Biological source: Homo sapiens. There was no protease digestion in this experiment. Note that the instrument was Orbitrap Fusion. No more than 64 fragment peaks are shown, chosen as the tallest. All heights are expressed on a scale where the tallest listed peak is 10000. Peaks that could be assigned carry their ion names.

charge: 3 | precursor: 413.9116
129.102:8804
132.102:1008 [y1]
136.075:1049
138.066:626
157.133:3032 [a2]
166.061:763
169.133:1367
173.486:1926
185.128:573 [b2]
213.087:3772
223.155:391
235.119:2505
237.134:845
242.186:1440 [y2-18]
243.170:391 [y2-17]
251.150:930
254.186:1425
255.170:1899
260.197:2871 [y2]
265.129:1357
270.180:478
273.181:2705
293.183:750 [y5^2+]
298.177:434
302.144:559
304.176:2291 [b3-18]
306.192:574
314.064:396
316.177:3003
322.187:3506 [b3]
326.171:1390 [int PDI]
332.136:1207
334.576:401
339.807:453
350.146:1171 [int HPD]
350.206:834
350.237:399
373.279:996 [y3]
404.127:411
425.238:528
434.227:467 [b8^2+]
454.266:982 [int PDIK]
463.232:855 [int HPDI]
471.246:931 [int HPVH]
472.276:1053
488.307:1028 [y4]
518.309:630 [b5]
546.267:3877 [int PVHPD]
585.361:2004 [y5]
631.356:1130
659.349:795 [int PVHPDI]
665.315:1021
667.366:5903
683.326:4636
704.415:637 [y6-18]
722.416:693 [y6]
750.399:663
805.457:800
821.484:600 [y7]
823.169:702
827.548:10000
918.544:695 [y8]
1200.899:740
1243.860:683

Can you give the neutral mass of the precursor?
Evaluating 3 × (m/z − 1.00728) gives 1238.713 Da.

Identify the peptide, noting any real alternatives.
ALHPVHPDIKL
Certainty: confident